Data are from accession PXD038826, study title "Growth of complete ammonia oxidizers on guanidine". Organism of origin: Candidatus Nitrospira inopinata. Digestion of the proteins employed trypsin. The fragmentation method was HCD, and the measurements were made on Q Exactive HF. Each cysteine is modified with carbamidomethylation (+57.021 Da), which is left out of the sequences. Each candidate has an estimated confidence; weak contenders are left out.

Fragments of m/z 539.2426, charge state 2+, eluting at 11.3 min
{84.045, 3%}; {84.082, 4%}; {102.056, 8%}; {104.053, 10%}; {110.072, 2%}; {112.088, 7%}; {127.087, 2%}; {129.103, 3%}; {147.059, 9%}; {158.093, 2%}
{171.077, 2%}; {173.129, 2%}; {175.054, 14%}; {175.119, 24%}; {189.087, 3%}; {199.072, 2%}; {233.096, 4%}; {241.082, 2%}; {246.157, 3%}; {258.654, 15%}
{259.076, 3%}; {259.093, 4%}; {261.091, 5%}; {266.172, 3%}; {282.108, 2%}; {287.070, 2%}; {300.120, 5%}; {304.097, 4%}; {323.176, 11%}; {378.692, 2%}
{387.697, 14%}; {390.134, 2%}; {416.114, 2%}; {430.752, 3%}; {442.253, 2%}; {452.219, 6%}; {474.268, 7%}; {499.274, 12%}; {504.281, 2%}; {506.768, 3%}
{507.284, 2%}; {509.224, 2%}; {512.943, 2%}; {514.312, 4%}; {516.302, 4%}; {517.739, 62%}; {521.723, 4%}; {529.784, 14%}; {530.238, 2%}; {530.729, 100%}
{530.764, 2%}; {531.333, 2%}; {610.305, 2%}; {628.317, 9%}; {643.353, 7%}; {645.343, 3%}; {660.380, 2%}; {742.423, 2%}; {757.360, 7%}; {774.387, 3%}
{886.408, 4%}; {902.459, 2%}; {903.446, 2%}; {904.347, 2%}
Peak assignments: 175.12 (y1 +R) | 246.16 (y2 +A) | 516.30 (y5 +GGR) | 258.65 (y5(2+)) | 645.34 (y6 +E) | 323.18 (y6(2+)) | 774.39 (y7 +E) | 387.70 (y7(2+)) | 452.22 (y8(2+) +E) | 175.05 (b1 +[Carbamyl]-M) | 304.10 (b2 +E) | 158.09 (y1-NH3) | 442.25 (y4-NH3) | 499.27 (y5-NH3) | 628.32 (y6-NH3) | 757.36 (y7-NH3) | 378.69 (y7-H2O(2+)) | 886.41 (y8-NH3) | 147.06 (a1) | 530.24 (precursor-H2O(2+)) | 530.73 (precursor-NH3(2+)) | 241.08 (int. EE-H2O) | 259.09 (int. EE) | 84.05 (Imm-E-H2O) | 102.06 (Imm-E) | 104.05 (Imm-M) | 112.09 (Imm-R-NH3)
Likeliest peptide: [Carbamyl]-MEEEGGRAR
Reliability: 0.90
Mods: carbamylation on the N-terminus
Calculated monoisotopic mass: 1076.4669 Da
Intensity explained: 62%
Observed mass: 1076.471 Da